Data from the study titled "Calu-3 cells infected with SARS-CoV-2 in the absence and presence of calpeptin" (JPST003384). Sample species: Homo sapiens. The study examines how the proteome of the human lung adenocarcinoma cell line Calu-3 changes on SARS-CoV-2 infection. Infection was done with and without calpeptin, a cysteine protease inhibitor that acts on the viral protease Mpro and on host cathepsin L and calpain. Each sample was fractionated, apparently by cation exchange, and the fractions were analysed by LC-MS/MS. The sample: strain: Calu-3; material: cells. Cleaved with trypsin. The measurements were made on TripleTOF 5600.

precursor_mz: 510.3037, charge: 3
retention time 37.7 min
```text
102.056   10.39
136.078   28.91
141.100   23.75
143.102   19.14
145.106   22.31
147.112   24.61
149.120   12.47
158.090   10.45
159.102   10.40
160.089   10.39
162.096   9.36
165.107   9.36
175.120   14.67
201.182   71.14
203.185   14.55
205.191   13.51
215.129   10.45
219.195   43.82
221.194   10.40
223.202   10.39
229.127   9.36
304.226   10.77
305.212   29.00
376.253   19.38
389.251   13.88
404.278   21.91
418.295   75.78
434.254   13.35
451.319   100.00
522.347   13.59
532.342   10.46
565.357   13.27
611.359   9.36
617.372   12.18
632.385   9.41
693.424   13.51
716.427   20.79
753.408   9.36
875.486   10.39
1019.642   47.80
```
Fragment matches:
451.32,y1+ +K(itraq8)
522.35,y2+ +A
418.30,b1+ +(itraq8)-I
565.36,b2+ +F
693.42,b3+ +Q
875.49,b5-H2O+
305.21,tag ion
Ranked matches:
#1 (itraq8)-IFQAENAK(itraq8) (98%)
Calculated monoisotopic mass: 1527.8871 Da | Precursor mass error: +1.4 ppm | Share of listed intensity explained: 30% | Bonds covered: 5 of 7 | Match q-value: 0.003 | From protein: Exocyst complex component 8 (EXOC8, Q8IYI6) | Observed mass: 1527.889 Da | Residues the ladder does not order: A4-N6